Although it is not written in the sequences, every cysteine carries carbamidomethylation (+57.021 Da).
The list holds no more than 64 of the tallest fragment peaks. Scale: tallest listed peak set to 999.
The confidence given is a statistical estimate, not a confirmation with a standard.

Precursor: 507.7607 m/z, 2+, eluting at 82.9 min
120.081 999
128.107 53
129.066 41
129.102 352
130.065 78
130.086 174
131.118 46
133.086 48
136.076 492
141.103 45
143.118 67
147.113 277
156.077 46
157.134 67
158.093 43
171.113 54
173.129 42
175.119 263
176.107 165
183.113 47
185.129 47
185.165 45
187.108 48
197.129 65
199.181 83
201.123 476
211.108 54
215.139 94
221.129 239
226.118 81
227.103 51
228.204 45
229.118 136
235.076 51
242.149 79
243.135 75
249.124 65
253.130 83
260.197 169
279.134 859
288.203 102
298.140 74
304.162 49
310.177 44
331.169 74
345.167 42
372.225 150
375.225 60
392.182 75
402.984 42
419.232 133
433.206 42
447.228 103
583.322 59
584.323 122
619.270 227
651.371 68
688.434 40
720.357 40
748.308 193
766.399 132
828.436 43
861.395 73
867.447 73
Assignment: FTDLYDIK
Certainty: 99%
Calculated mass: 1013.5070 Da
Matched intensity: 38%
Protein match: Clathrin heavy chain 1 (CLTC, Q00610)
Position in protein: 630-637
Species: Homo sapiens
Fragment matches: 120.081 is imm. F, 129.102 is y1-H2O, 130.086 is y1-NH3, 136.076 is imm. Y, 147.113 is y1, 221.129 is a2, 249.124 is b2, 260.197 is y2, 375.225 is y3, 392.182 is internal-DLY, 651.371 is y5, 766.399 is y6, 867.447 is y7

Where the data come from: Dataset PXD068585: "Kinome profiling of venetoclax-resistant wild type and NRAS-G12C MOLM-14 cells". This sample is of Homo sapiens origin. The sample: strain: MOLM-14; material: cells; genotype: NRAS G12C; extract: multiplexed kinase inhibitor bead enrichment. The proteins underwent trypsin digestion. Spectra from Q Exactive HF, fragmentation method HCD.